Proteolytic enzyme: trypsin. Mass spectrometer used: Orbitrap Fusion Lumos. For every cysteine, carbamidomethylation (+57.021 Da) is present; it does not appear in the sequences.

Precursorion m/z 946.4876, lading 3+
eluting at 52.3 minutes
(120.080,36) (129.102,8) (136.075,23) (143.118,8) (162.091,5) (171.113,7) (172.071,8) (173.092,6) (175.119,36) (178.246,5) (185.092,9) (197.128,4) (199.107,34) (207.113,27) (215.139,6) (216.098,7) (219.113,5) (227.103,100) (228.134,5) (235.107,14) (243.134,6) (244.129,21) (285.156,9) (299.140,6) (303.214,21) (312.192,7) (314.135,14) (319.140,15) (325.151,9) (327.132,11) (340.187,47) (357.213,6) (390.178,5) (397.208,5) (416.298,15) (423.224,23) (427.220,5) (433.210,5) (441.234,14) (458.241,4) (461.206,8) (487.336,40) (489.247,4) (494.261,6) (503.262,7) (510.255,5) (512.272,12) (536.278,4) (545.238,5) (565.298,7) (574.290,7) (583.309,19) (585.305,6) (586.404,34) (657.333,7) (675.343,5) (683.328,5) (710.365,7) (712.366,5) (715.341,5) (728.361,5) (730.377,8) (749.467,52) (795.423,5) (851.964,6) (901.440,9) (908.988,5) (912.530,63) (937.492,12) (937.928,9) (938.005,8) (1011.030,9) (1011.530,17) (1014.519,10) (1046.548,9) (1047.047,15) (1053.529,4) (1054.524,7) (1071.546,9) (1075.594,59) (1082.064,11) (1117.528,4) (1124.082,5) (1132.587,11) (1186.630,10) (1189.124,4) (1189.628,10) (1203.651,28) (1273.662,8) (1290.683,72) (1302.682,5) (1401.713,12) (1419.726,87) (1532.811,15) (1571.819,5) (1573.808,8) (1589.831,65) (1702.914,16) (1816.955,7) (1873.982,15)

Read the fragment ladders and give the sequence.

The precursor, m/z 946.4876 with charge state 3+, has neutral mass 2836.441 Da.

y ions read from the C-terminal end; the starting point is water plus a proton (19.018):
y1 175.119: +156.101 = R
y2 303.214: +128.095 = K
y3 416.298: +113.084 = L/I
y4 487.336: +71.038 = A
y5 586.404: +99.068 = V
y6 749.467: +163.063 = Y
y7 912.530: +163.063 = Y
y8 1075.594: +163.064 = Y
y9 1203.651: +128.057 = Q
y10 1290.683: +87.032 = S
y11 1419.726: +129.043 = E
y12 1532.811: +113.085 = L/I
y13 1589.831: +57.020 = G
y14 1702.914: +113.083 = L/I
y15 1816.955: +114.041 = N
y16 1873.982: +57.027 = G
End of the y ladder to MH+: 963.47 = a gap (residues unknown)

b series, N-terminal residue first, counted from a proton (1.007):
b2 235.107: +234.100 = a gap that could be A + Y, or F + S, or H + P
b4 461.206: +226.099 = a gap that could be E + P
b5 574.290: +113.084 = L/I

b 574.290 plus y 1873.982 differs from the neutral mass plus two protons by 390.18 = a gap (residues unknown)

Result: [gap 234.100][gap 226.099]L[gap 390.18]GNLGLESQYYYVALKR, incomplete where a mass is shown. L stands for leucine or isoleucine, which have the same mass.

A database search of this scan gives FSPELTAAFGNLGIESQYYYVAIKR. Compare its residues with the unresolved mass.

FS weighs 234.100, for the gap of 234.100.
PE weighs 226.095, for the gap of 226.099.
TAAF weighs 390.190, for the gap of 390.18.
Total: 2836.444 Da calculated, 2836.441 Da from the precursor.

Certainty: very strong
Ion assignments: 175.119 is y1+, 303.214 is y2+, 416.298 is y3+, 487.336 is y4+, 586.404 is y5+, 749.467 is y6+, 912.530 is y7+, 1075.594 is y8+, 1203.651 is y9+, 1290.683 is y10+, 1419.726 is y11+, 710.365 is y11++, 1532.811 is y12+, 1589.831 is y13+, 795.423 is y13++, 1702.914 is y14+, 851.964 is y14++, 1816.955 is y15+, 908.988 is y15++, 1873.982 is y16+, 937.492 is y16++, 1011.030 is y17++, 1046.548 is y18++, 1082.064 is y19++, 1132.587 is y20++, 1189.124 is y21++, 235.107 is b2+, 461.206 is b4+, 574.290 is b5+, 1186.630 is y9-NH3+, 1273.662 is y10-NH3+, 1571.819 is y13-H2O+, 1124.082 is y20-NH3++, 728.361 is b7-H2O+, 1117.528 is b11-H2O+, 1401.713 is b14-NH3+, 207.113 is a2+, 433.210 is a4+, 143.118 is int(LG-CO), 171.113 is int(LG), 172.071 is int(GN), 173.092 is int(TA), 185.092 is int(SP), 197.128 is int(LT-H2O), 199.107 is int(PE-CO), 215.139 is int(LT), 216.098 is int(SQ), 219.113 is int(AF), 227.103 is int(PE), 228.134 is int(NL), 243.134 is int(EL), 244.129 is int(TAA), 285.156 is int(GNL), 299.140 is int(YY-CO), 314.135 is int(SPE), 319.140 is int(FGN), 327.132 is int(YY), 340.187 is int(PEL), 357.213 is int(LTAA), 390.178 is int(AFGN), 427.220 is int(SPEL), 441.234 is int(PELT), 512.272 is int(PELTA), 583.309 is int(PELTAA), 120.080 is immonium F, 136.075 is immonium Y, 1011.530 is y17++ 13C, 1047.047 is y18++ 13C, 1189.628 is y21++ 13C